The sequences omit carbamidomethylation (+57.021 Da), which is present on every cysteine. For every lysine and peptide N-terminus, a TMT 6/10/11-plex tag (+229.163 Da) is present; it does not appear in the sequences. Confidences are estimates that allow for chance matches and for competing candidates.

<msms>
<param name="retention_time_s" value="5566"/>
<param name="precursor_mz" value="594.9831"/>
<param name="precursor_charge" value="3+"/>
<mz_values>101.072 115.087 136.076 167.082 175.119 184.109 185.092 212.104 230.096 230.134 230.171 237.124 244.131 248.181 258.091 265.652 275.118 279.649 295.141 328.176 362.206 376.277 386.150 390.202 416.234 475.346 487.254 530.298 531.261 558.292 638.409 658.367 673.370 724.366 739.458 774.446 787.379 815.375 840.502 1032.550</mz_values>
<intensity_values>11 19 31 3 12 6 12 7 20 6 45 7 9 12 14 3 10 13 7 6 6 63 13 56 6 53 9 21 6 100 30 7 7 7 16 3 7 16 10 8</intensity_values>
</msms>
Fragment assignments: 376.277: y1+, 475.346: y2+, 638.409: y3+, 739.458: y4+, 840.502: y5+, 390.202: b1+, 487.254: b2+, 558.292: b3+, 815.375: b5+, 362.206: a1+, 530.298: a3+, 787.379: a5+, 230.096: int PC-CO, 258.091: int PC, 386.150: int PCQ, 101.072: imm(Q), 136.076: imm(Y), 230.171: intact tag
Top hit: CPAPCQTTYVK
Probability correct: 0.99
Mods: only the fixed ones | Intensity explained: 75% | Cleavages seen: 9 of 10 | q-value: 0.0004 | Order not shown by the fragments: P4-C5

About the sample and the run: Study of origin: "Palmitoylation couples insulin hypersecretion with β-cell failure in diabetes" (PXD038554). The biological material was derived from Mus musculus. Conditions of this sample: material: pancreatic islets; extract: acyl-RAC palmitoylated protein enrichment. Digested with trypsin. The instrument in this experiment was Q Exactive HF.